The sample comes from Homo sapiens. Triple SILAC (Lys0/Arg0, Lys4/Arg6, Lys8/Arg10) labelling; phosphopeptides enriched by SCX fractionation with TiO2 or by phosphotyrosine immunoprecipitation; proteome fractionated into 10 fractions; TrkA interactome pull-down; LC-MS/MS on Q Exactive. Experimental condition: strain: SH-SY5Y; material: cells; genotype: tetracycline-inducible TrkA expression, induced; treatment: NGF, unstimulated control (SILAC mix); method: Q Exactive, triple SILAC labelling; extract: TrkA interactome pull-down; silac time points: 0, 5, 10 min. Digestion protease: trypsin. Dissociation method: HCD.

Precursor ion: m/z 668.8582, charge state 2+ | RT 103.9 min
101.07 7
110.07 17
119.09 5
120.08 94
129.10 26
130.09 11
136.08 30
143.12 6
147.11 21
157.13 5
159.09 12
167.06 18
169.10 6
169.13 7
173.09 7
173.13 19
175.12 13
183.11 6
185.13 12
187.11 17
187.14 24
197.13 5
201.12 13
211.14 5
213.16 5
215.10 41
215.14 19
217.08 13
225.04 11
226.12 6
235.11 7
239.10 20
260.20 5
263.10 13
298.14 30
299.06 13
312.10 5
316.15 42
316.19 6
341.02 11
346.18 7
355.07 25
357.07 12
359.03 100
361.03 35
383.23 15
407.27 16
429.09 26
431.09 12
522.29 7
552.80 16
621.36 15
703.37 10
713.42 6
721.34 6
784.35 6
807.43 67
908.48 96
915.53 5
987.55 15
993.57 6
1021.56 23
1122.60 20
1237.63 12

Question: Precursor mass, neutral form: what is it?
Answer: It is 1335.702 Da, since (m/z − 1.00728) × 2 gives that value.

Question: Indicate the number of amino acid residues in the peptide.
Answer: Residues: 12.

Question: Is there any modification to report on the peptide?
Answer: Yes, the peptide carries deamidation on N9.

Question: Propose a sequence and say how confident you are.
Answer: VDTLTGEVN(deam)FLK - high

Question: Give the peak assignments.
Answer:
908.48	y8+
120.08	Imm-F
807.43	y7+
316.15	b3+
215.10	b2+
298.14	b3-H2O+
129.10	y1-H2O+
187.14	int TL-CO
1021.56	y9+
147.11	y1+
1122.60	y10+
215.14	int TL
187.11	a2+
407.27	y3+
552.80	y10-H2O++
621.36	y5+
217.08	int DT
263.10	int N(deam)F
1237.63	y11+
130.09	y1-NH3+
522.29	y4+
235.11	int N(deam)F-CO
316.19	int TLT
260.20	y2+
197.13	int TL-H2O